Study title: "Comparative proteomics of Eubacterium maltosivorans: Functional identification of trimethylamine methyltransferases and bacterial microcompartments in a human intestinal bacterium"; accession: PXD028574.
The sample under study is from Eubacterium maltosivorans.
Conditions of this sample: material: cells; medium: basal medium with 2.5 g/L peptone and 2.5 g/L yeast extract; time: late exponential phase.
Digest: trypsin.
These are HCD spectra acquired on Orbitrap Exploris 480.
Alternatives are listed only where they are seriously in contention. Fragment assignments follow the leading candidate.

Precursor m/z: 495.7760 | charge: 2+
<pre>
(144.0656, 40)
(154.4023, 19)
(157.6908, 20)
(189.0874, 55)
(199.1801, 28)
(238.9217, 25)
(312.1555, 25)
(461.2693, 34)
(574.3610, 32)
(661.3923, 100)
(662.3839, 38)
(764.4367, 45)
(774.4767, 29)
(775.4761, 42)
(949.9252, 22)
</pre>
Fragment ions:
- 661.3923: y6
- 189.0874: a2
- 461.2693: y4
- 574.3610: y5
- 774.4767: y7
- 312.1555: b3-H2O
First choice: DTLSITNVK
Estimated confidence: 99%
Modifications: none; Share of listed intensity explained: 50%; Backbone bonds with an ion: 4 of 8; From protein: Ribosome-binding factor A (rbfA, A0A2A5T9X4); Species: Eubacterium maltosivorans; Neutral mass: 989.537 Da